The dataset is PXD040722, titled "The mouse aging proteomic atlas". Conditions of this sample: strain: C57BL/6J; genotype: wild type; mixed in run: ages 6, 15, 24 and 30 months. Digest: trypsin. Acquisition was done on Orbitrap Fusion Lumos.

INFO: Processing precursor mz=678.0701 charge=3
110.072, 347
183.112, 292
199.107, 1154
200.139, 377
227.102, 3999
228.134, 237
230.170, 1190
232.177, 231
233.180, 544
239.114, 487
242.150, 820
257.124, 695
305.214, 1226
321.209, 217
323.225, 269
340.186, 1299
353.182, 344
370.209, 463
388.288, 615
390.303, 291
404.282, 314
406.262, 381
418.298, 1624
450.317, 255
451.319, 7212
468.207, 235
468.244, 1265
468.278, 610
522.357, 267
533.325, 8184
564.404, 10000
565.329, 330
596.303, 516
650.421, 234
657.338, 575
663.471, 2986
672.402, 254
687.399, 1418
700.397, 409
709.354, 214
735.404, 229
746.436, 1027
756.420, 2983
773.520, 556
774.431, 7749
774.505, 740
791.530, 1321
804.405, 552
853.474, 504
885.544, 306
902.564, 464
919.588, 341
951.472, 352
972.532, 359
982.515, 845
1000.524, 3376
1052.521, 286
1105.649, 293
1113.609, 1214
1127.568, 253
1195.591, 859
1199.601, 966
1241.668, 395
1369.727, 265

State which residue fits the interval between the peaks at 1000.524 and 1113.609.
The peaks are 113.085 apart, matching leucine or isoleucine (L/I) with residue mass 113.084.

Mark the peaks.
451.319 = y1, 564.404 = y2, 663.471 = y3, 791.530 = y4, 919.588 = y5, 468.278 = y10+++, 418.298 = b1, 533.325 = b2, 687.399 = b4, 774.431 = b5, 1000.524 = b7, 1113.609 = b8, 1241.668 = b9, 1369.727 = b10, 773.520 = y4-H2O, 774.505 = y4-NH3, 902.564 = y5-NH3, 756.420 = b5-H2O, 853.474 = b6-H2O, 982.515 = b7-H2O, 390.303 = a1, 746.436 = a5, 972.532 = a7, 199.107 = internal PE-CO, 200.139 = internal QV-CO, 227.102 = internal PE, 228.134 = internal QV, 242.150 = internal LQ, 257.124 = internal QQ, 340.186 = internal PEL, 370.209 = internal LQQ, 468.207 = internal PGSPE, 468.244 = internal PELQ, 596.303 = internal PELQQ, 305.214 = cleaved tag

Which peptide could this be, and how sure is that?
[TMTpro]-LDPGSPELQQVLK[TMTpro]
How sure: 99%
Lower-ranked matches: none